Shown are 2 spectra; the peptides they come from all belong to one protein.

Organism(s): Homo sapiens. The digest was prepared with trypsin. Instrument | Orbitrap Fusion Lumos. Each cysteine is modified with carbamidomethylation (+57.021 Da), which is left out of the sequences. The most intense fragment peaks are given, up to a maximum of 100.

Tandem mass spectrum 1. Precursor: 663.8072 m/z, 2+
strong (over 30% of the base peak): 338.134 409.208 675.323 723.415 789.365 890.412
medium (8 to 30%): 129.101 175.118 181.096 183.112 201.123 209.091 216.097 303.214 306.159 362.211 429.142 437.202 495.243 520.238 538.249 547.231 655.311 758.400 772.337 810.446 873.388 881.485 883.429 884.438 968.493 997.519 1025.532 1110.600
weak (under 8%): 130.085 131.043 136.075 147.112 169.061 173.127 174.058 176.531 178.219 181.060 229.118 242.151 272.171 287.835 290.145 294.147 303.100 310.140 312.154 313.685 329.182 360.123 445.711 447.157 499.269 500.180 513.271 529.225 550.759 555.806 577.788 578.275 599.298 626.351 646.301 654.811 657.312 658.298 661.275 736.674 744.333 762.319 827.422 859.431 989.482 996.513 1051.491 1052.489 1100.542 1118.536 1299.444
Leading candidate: [Gln->pyro-Glu]-QPEVTNPCDRK 99%
Fragment ions: 129.101 -> y1-H2O | 130.085 -> y1-NH3 | 147.112 -> y1 | 173.127 -> int(VT-CO) | 181.096 -> a2 | 183.112 -> int(VT-H2O) | 201.123 -> int(VT) | 209.091 -> b2 | 216.097 -> int(TN) | 229.118 -> int(EV) | 303.214 -> y2 | 310.140 -> a3 | 338.134 -> b3 | 409.208 -> a4 | 437.202 -> b4 | 445.711 -> y7²⁺ | 495.243 -> y8²⁺ | 520.238 -> b5-H2O | 538.249 -> b5 | 550.759 -> y9-H2O²⁺ | 578.275 -> y4 | 657.312 -> y5-H2O | 658.298 -> y5-NH3 | 675.323 -> y5 | 772.337 -> y6-NH3 | 789.365 -> y6 | 873.388 -> y7-NH3 | 890.412 -> y7 | 989.482 -> y8

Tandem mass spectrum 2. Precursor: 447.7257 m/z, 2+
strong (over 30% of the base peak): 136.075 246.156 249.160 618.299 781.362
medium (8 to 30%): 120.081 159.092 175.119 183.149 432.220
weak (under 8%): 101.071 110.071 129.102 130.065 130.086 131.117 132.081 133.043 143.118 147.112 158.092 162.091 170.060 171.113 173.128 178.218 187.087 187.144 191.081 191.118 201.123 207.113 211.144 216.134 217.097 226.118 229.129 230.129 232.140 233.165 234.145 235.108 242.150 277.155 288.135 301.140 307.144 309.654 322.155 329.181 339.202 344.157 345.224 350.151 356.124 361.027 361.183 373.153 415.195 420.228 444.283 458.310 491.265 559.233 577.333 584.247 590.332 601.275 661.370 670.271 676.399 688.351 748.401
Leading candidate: IYWADAR 99%
Fragment ions: 136.075 -> imm. Y | 158.092 -> y1-NH3 | 159.092 -> imm. W | 175.119 -> y1 | 229.129 -> y2-NH3 | 246.156 -> y2 | 249.160 -> a2 | 277.155 -> b2 | 301.140 -> y5-NH3²⁺ | 309.654 -> y5²⁺ | 322.155 -> int(YW-CO) | 344.157 -> y3-NH3 | 350.151 -> int(YW) | 361.183 -> y3 | 373.153 -> int(WAD) | 415.195 -> y4-NH3 | 432.220 -> y4 | 601.275 -> y5-NH3 | 618.299 -> y5 | 781.362 -> y6
Another precursor seems to contribute: FSAVALCK, 2+, precursor 448.24. Ions: 147.112 -> y1 | 235.108 -> b2 | 307.144 -> y2 | 420.228 -> y3 | 491.265 -> y4 | 590.332 -> y5 | 661.370 -> y6 | 748.401 -> y7

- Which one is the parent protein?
  Prolow-density lipoprotein receptor-related protein 1 (LRP1, Q07954).